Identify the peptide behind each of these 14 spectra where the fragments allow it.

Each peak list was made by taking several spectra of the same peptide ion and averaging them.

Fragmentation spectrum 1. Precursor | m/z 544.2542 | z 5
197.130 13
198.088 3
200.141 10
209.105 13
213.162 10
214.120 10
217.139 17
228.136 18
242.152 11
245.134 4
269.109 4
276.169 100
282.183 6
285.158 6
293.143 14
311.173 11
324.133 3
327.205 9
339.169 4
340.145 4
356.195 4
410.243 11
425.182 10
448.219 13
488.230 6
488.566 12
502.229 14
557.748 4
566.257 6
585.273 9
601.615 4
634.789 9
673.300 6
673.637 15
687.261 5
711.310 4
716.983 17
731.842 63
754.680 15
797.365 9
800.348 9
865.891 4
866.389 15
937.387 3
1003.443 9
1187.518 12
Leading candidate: AGLN[Deamidated]VLMTDAHMPPHQHGSHHGDTR
Probability correct: 99%
Close rivals: nothing close
Molecular formula: C113H173N39O36S2
From protein: N-methyl-L-tryptophan oxidase (solA, P40874)
Residues: 24-48
Organism: Escherichia coli
Residues the ladder does not order: A1-L3, N4-V5, T8-A10, G18-H20, G22-D23, T24-R25
Fragment matches: int(AH) = 209.105, int(VL) = 213.162, int(LM-CO) = 217.139, b3 = 242.152, int(LM) = 245.134, int(HM) = 269.109, y2 = 276.169, y5++ = 293.143, int(DAH) = 324.133, b4-H2O = 339.169, int(AHM) = 340.145, y8-NH3++ = 425.182, y4 = 448.219, y13+++ = 488.230, y9++ = 502.229, y10-NH3++ = 557.748, y10++ = 566.257, y5 = 585.273, y11++ = 634.789, y18+++ = 673.300, y19+++ = 716.983, y13++ = 731.842, y20+++ = 754.680, y14++ = 797.365, y15++ = 865.891, y8 = 866.389, y9 = 1003.443

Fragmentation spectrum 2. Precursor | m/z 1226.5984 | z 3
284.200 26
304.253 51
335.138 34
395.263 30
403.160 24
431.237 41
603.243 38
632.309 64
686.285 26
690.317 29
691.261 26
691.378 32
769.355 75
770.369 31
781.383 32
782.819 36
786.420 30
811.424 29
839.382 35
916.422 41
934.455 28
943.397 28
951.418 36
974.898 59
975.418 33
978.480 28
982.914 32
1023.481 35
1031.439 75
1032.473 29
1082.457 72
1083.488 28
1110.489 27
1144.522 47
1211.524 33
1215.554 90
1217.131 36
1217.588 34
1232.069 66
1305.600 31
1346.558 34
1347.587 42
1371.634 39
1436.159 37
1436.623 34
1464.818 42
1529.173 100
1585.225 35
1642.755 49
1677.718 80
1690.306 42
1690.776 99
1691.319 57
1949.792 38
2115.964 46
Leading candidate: ALLPLLWEMFPNHPN[Deamidated]LLPAYFAEDDHPQMEK
Probability correct: 80%
Close rivals: ALLPLLWEMFPN[Deamidated]HPNLLPAYFAEDDHPQMEK [10%]
From protein: Putative acid--amine ligase YgiC (ygiC, P0ADT5)
Residues: 268-298
Organism: Escherichia coli
Fragment matches for the first candidate: b4 = 395.263, y5 = 632.309, y6 = 769.355, y6 13C = 770.369, y14++ = 839.382, y11 = 1346.558, y23++ = 1371.634, y24++ = 1436.159, y25++ = 1529.173, y14 = 1677.718, y28++ = 1690.776, y18 = 2115.964

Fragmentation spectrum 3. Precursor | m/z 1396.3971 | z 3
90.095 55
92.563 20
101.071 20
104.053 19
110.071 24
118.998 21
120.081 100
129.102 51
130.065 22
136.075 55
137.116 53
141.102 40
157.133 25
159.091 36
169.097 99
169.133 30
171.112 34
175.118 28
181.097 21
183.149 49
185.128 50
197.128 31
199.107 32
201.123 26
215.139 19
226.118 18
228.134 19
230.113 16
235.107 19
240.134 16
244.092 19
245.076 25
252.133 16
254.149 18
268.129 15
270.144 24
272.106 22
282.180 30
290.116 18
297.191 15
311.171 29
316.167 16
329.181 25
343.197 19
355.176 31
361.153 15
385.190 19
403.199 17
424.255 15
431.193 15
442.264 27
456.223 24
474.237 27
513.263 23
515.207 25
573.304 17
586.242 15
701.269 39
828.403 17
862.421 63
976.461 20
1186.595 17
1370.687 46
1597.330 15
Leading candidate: ALMSAVPIPDPDLEKN[Deamidated]KTIQLLEGELPSPINPPSGCVFR
Probability correct: 90%
Close rivals: nothing close
Molecular formula: C187H304N46O58S2
From protein: Oligopeptide transport ATP-binding protein OppF (oppF, P77737)
Residues: 263-301
Organism: Escherichia coli
Residues the ladder does not order: A1-L2, P7-L26, P27-S28, P29-I30, P32-F38
Fragment matches: Imm-Q = 101.071, Imm-M = 104.053, Imm-F = 120.081, a2 = 157.133, y1 = 175.118, b2 = 185.128, int(MSA-H2O) = 272.106, int(MSA) = 290.116, b3 = 316.167, int(TIQ) = 343.197, b4-H2O = 385.190, b4 = 403.199, b5-H2O = 456.223, b5 = 474.237, b6 = 573.304, y8 = 862.421, y9 = 976.461, y11 = 1186.595, y13 = 1370.687

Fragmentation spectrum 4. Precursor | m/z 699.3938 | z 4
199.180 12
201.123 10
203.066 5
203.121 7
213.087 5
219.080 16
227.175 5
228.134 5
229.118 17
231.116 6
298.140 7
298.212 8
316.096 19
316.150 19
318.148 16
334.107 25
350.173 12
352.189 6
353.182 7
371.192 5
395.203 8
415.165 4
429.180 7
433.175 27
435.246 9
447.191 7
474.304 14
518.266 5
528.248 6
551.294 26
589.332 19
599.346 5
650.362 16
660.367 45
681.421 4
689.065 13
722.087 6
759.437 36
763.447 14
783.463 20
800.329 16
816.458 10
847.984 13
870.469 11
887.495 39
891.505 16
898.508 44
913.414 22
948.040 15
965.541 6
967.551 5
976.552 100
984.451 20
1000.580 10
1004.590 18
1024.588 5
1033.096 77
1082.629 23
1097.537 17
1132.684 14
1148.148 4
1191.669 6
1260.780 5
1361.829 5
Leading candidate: ALLN[Deamidated]SMVIGVTEGFTKKLQLVGVGYR
Probability correct: 99%
Close rivals: nothing close
Molecular formula: C127H212N32O36S
From protein: Large ribosomal subunit protein uL6 (rplF, P0AG55)
Residues: 70-95
Organism: Escherichia coli
Residues the ladder does not order: A1-L3, G13-F14, G22-V23, G24-R26
Fragment matches: int(LL-CO) = 199.180, int(VT) = 201.123, int(N[Deamidated]S) = 203.066, int(MV-CO) = 203.121, int(SM) = 219.080, int(LL) = 227.175, int(LN[Deamidated]) = 229.118, int(MV) = 231.116, int(LN[Deamidated]S-H2O) = 298.140, b3 = 298.212, int(N[Deamidated]SM-H2O) = 316.096, int(LN[Deamidated]S) = 316.150, int(SMV) = 318.148, int(N[Deamidated]SM) = 334.107, y3 = 395.203, int(N[Deamidated]SMV) = 433.175, int(LN[Deamidated]SM) = 447.191, y5 = 551.294, y16+++ = 599.346, y6 = 650.362, y12++ = 681.421, y19+++ = 689.065, y20+++ = 722.087, y7 = 763.447, y14++ = 783.463, y15++ = 847.984, y8 = 891.505, y16++ = 898.508, y17++ = 948.040, y18-H2O++ = 967.551, y18++ = 976.552, y9 = 1004.590, y19-NH3++ = 1024.588, y19++ = 1033.096, y20++ = 1082.629, y10 = 1132.684, y21++ = 1148.148, y22++ = 1191.669, y11 = 1260.780, y12 = 1361.829

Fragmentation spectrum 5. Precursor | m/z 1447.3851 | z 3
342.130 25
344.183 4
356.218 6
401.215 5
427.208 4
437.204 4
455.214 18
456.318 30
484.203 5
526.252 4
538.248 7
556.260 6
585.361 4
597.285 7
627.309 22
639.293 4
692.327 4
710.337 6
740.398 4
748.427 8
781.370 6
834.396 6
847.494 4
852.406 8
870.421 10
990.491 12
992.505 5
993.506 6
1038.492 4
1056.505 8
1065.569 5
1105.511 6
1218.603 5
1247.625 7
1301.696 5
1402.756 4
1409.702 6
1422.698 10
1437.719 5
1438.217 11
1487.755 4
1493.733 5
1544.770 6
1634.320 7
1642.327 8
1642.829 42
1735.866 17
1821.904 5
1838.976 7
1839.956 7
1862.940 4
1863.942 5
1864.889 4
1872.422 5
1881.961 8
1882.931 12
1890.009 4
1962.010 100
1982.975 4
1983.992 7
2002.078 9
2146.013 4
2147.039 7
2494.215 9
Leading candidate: AAPDEITTAWPVNVGPLNPHLYTPN[Deamidated]QMFAQSMVYEPLVK
Probability correct: 85%
Close rivals: nothing close
Molecular formula: C199H299N47O58S2
From protein: Nickel-binding periplasmic protein (nikA, P33590)
Residues: 23-61
Organism: Escherichia coli
Residues the ladder does not order: A1-E5, T8-A9, P11-V12, P16-N18, P19-L21, P24-Q30, S31-M32, P36-K39
Fragment matches: int(PDE) = 342.130, int(EIT) = 344.183, int(PDEI) = 455.214, y4 = 456.318, b5 = 484.203, int(PDEIT) = 556.260, y5 = 585.361, b6 = 597.285, y6 = 748.427, b8-H2O = 781.370, y7 = 847.494, b9-H2O = 852.406, b9 = 870.421, b10-H2O = 1038.492, b10 = 1056.505, y9 = 1065.569, y21++ = 1247.625, y24++ = 1409.702, y25++ = 1438.217, y26++ = 1487.755, y27++ = 1544.770, y29-NH3++ = 1634.320, y29++ = 1642.829, y30++ = 1735.866, y32++ = 1821.904, y33-NH3++ = 1863.942, y16-H2O = 1864.889, y33++ = 1872.422, y16 = 1882.931, y17 = 1983.992, y18 = 2147.039, y21 = 2494.215

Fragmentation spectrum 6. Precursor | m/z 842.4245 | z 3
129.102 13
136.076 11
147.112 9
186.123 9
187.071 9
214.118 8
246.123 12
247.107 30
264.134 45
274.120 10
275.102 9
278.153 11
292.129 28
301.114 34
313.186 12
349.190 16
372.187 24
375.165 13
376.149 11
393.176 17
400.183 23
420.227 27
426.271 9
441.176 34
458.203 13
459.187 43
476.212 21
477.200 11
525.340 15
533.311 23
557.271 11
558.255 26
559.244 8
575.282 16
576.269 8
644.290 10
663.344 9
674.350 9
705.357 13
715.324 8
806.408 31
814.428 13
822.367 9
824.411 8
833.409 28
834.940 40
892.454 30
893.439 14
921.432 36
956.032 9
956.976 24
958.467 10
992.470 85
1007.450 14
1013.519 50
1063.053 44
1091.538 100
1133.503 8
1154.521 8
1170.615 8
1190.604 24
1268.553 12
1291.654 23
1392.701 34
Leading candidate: ADN[Deamidated]VVLEN[Deamidated]GGRLDVLTGHTATNTR
Probability correct: 90%
Close rivals: nothing close
Molecular formula: C104H173N33O40
From protein: Antigen 43 (flu, P39180)
Residues: 338-361
Organism: Escherichia coli
Residues the ladder does not order: A1-D2, N3-V4, N8-D13, V14-L15, T16-H18, T19-R24
Fragment matches: b2 = 187.071, y6 = 663.344, y17++ = 892.454, y18++ = 956.976, y9 = 958.467, y19++ = 1013.519, y20++ = 1063.053, y11 = 1170.615

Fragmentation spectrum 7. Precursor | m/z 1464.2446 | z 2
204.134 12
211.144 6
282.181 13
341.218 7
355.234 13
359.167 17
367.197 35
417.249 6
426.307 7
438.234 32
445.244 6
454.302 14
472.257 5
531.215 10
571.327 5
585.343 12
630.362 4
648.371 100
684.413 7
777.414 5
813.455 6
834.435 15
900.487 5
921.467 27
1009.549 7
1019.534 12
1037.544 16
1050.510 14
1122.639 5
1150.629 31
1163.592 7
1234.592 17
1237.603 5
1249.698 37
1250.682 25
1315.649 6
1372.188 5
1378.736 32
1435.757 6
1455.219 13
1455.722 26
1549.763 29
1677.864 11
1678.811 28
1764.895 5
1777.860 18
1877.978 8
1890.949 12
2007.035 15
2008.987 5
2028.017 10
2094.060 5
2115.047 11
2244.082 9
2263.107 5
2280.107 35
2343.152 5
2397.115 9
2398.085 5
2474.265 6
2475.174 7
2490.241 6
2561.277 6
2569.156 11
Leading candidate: AIIGVMVESHLVEGNQSLESGEPLAYGK
Probability correct: 99%
Close rivals: nothing close
Molecular formula: C128H207N33O43S
From protein: Phospho-2-dehydro-3-deoxyheptonate aldolase, Phe-sensitive (aroG, P0AB91)
Residues: 295-322
Organism: Escherichia coli
Residues the ladder does not order: A1-I2, N15-Q16, P23-L24, G27-K28
Fragment matches: y2 = 204.134, int(PL) = 211.144, int(PLA) = 282.181, b4 = 355.234, y3 = 367.197, a5 = 426.307, y4 = 438.234, int(PLAY) = 445.244, b5 = 454.302, b6 = 585.343, y6 = 648.371, b7 = 684.413, y7 = 777.414, b8 = 813.455, y8 = 834.435, b9 = 900.487, y9 = 921.467, a10 = 1009.549, b10-H2O = 1019.534, b10 = 1037.544, y10 = 1050.510, a11 = 1122.639, b11 = 1150.629, y11 = 1163.592, y23++ = 1237.603, b12 = 1249.698, b12 13C = 1250.682, y25++ = 1315.649, y26++ = 1372.188, b13 = 1378.736, b14 = 1435.757, prec-NH3++ = 1455.722, b16 = 1677.864, y16 = 1678.811, b17 = 1764.895, y17 = 1777.860, b18 = 1877.978, y18 = 1890.949, b19 = 2007.035, y19 = 2028.017, b20 = 2094.060, y20 = 2115.047, y21 = 2244.082, b22-NH3 = 2263.107, b22 = 2280.107, y22 = 2343.152, b24 = 2490.241, b25 = 2561.277

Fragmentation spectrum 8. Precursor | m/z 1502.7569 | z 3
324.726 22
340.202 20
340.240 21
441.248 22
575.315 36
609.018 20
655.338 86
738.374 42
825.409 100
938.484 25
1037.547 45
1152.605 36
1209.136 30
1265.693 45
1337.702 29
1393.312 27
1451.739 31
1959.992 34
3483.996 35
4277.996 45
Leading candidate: AAGIQDVTYQTDQQTLILNTATAYFN[Deamidated]VLN[Deamidated]AIDVLSYTQAQK
Probability correct: 55%
Close rivals: AAGIQDVTYQTDQQTLILN[Deamidated]TATAYFNVLN[Deamidated]AIDVLSYTQAQK [30%]
From protein: Outer membrane protein TolC (tolC, P02930)
Residues: 112-152
Organism: Escherichia coli
Fragment matches for the first candidate: b5 = 441.248, y5 = 575.315, b7 = 655.338, y6 = 738.374, y7 = 825.409, y8 = 938.484, y9 = 1037.547, y10 = 1152.605, y11 = 1265.693, y13 = 1451.739, b18 = 1959.992

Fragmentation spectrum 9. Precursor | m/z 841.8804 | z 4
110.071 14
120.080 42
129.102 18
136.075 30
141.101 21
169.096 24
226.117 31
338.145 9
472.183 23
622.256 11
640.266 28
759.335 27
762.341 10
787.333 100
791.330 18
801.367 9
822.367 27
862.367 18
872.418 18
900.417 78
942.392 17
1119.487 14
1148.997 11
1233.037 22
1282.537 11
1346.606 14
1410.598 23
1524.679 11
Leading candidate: AHEGSTGFIPAGMDGNAEVIGAYAWAHEM[Oxidation]SSGK
Probability correct: 90%
Close rivals: nothing close
Molecular formula: C145H214N40O49S2
From protein: Phosphopentomutase (deoB, P0A6K6)
Residues: 64-96
Organism: Escherichia coli
Residues the ladder does not order: A1-E3, G4-G7, P10-A11, G12-V19, G21-A22, A24-W25, H27-K33
Fragment matches: Imm-H = 110.071, Imm-F = 120.080, y1-H2O = 129.102, Imm-Y = 136.075, int(PA-CO) = 141.101, int(PA) = 169.096, int(PAG) = 226.117, b3 = 338.145, int(PAGMD) = 472.183, b7-H2O = 622.256, b7 = 640.266, a8 = 759.335, y14++ = 762.341, b8 = 787.333, y7 = 791.330, y24+++ = 822.367, y8 = 862.367, a9 = 872.418, b9 = 900.417, y10 = 1119.487, y22++ = 1148.997, y24++ = 1233.037, y11 = 1282.537, y13-CH4SO = 1346.606, y13 = 1410.598

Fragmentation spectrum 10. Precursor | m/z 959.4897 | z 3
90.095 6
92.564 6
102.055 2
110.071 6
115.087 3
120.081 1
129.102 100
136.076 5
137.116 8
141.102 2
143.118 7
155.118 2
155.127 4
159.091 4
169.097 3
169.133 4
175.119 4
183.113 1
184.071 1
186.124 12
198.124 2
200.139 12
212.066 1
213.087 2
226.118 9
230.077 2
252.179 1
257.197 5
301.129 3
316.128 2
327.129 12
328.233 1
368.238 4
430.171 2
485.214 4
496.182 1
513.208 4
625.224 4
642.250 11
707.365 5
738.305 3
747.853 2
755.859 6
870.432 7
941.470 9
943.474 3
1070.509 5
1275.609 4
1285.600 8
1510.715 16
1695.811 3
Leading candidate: AKKPDNWEIVGKPQSQEAYGCMLRK
Probability correct: 90%
Close rivals: nothing close
Molecular formula: C126H202N36O37S2
From protein: Glutamate/aspartate import solute-binding protein (gltI, P37902)
Residues: 216-240
Organism: Escherichia coli
Residues the ladder does not order: A1-K2, P4-V10, G11-K12, P13-Q14, S15-Q16, G20-K25
Fragment matches: Imm-E = 102.055, y1-H2O = 129.102, Imm-Y = 136.076, Imm-W = 159.091, b2-NH3 = 183.113, b2 = 200.139, int(PDN) = 327.129, b3 = 328.233, int(NWE) = 430.171, int(PDNW) = 513.208, int(PDNWE) = 642.250, y6 = 707.365, y13++ = 755.859, y7 = 870.432, y8 = 941.470, y9 = 1070.509, y11 = 1285.600, y13 = 1510.715, y15 = 1695.811

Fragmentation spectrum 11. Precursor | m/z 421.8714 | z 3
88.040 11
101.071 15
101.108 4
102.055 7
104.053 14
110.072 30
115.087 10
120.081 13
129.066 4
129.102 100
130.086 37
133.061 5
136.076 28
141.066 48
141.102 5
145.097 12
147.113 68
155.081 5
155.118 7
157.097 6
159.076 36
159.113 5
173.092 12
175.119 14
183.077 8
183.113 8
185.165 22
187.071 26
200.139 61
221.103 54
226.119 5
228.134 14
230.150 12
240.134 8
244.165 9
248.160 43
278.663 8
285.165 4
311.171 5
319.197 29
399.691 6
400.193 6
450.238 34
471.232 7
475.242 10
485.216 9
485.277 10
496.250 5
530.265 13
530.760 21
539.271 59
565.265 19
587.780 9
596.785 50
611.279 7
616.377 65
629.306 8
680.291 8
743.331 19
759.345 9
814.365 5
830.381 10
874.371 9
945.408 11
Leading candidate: AN[Deamidated]QRLDN[Deamidated]MATK
Probability correct: 99%
Close rivals: nothing close
Molecular formula: C50H86N16O20S
From protein: Major outer membrane lipoprotein Lpp (lpp, P69776)
Residues: 65-75
Organism: Escherichia coli
Residues the ladder does not order: none
Fragment matches: Imm-D = 88.040, Imm-Q = 101.071, Imm-K = 101.108, Imm-M = 104.053, y1-H2O = 129.102, y1-NH3 = 130.086, int(AT-CO) = 145.097, y1 = 147.113, int(AT-H2O) = 155.081, a2 = 159.076, int(AT) = 173.092, b2 = 187.071, y2-H2O = 230.150, y2 = 248.160, int(QR) = 285.165, y3 = 319.197, int(N[Deamidated]QR) = 400.193, y4 = 450.238, b4 = 471.232, y8++ = 475.242, y9-H2O++ = 530.265, y9-NH3++ = 530.760, y9++ = 539.271, y5 = 565.265, y10-H2O++ = 587.780, y10++ = 596.785, y6 = 680.291, b7 = 814.365, b8 = 945.408

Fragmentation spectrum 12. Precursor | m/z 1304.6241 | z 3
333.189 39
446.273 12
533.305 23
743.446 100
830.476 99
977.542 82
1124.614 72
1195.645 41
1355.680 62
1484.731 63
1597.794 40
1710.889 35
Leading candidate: ALAM[Oxidation]GGIFGGEHSGVN[Deamidated]DETQNVLLEC[Carbamidomethyl]AFFSPLSITGR
Probability correct: 60%
Close rivals: ALAM[Oxidation]GGIFGGEHSGVNDETQN[Deamidated]VLLEC[Carbamidomethyl]AFFSPLSITGR [30%]
From protein: Phenylalanine--tRNA ligase beta subunit (pheT, P07395)
Residues: 310-346
Organism: Escherichia coli
Fragment matches for the first candidate: y3 = 333.189, y4 = 446.273, y5 = 533.305, y7 = 743.446, y8 = 830.476, y9 = 977.542, y10 = 1124.614, y11 = 1195.645, y12 = 1355.680, y13 = 1484.731, y14 = 1597.794, y15 = 1710.889

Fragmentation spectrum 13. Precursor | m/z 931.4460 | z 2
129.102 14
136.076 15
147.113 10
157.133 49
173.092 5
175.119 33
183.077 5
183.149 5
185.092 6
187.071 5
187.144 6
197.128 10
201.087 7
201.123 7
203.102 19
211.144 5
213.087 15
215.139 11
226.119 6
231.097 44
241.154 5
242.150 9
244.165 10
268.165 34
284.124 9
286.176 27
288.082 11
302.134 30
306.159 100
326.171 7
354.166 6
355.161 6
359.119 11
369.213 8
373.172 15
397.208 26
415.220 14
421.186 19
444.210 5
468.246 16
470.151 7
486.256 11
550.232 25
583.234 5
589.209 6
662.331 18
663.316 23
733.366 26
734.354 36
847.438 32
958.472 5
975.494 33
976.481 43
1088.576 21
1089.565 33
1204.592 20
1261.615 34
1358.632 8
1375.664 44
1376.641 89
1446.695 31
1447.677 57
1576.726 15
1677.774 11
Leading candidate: ALTEAN[Deamidated]GDIELAIEN[Deamidated]MR
Probability correct: 99%
Close rivals: nothing close
Molecular formula: C77H128N20O31S
From protein: Elongation factor Ts (tsf, P0A6P1)
Residues: 26-42
Organism: Escherichia coli
Residues the ladder does not order: A1-L2
Fragment matches: a2 = 157.133, int(EA-CO) = 173.092, y1 = 175.119, int(EA-H2O) = 183.077, int(AN[Deamidated]) = 187.071, int(LT-CO) = 187.144, int(LT-H2O) = 197.128, int(EA) = 201.087, int(TE-CO) = 203.102, int(TE-H2O) = 213.087, int(LT) = 215.139, int(TE) = 231.097, b3-H2O = 268.165, int(TEA-H2O) = 284.124, b3 = 286.176, int(N[Deamidated]GD) = 288.082, int(TEA) = 302.134, y2 = 306.159, int(AN[Deamidated]GD) = 359.119, b4-H2O = 397.208, b4 = 415.220, y3 = 421.186, b5-H2O = 468.246, b5 = 486.256, y4 = 550.232, y5 = 663.316, y6 = 734.354, y7 = 847.438, y8-H2O = 958.472, y8 = 976.481, y9 = 1089.565, y10 = 1204.592, y11 = 1261.615, y12-H2O = 1358.632, y12 = 1376.641, y13 = 1447.677, y14 = 1576.726, y15 = 1677.774

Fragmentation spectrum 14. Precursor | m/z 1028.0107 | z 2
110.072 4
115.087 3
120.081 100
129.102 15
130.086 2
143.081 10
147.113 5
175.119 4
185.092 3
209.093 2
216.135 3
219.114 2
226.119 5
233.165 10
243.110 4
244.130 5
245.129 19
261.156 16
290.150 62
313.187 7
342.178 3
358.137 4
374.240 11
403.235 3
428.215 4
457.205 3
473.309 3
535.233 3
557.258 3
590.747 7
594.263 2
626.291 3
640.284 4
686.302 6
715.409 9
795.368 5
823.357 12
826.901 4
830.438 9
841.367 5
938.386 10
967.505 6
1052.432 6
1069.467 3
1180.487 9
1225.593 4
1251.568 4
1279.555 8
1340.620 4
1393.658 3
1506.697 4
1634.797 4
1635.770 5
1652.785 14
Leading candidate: AAFIPSKDEEHN[Deamidated]NQVLNK
Probability correct: 90%
Close rivals: AAFIPSKDEEHNN[Deamidated]QVLNK [5%]
Molecular formula: C89H139N25O31
From protein: Malate synthase A (aceB, P08997)
Residues: 331-348
Organism: Escherichia coli
Residues the ladder does not order: P5-K7, N13-Q14
Fragment matches for the first candidate: Imm-H = 110.072, a2 = 115.087, Imm-F = 120.081, y1-H2O = 129.102, y1-NH3 = 130.086, b2 = 143.081, y1 = 147.113, int(PS) = 185.092, int(SK) = 216.135, int(AF) = 219.114, int(NQ) = 243.110, y2-NH3 = 244.130, y2 = 261.156, b3 = 290.150, int(PSK) = 313.187, int(NQV) = 342.178, int(N[Deamidated]NQ) = 358.137, y3 = 374.240, b4 = 403.235, int(PSKD) = 428.215, int(N[Deamidated]NQV) = 457.205, y4 = 473.309, int(PSKDE) = 557.258, int(PSKDEE) = 686.302, b7 = 715.409, y14++ = 826.901, b8 = 830.438, y8 = 967.505, b11 = 1225.593, b12 = 1340.620, y14-H2O = 1634.797, y14-NH3 = 1635.770, y14 = 1652.785

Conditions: The sample derives from Escherichia coli. Fragmented using HCD.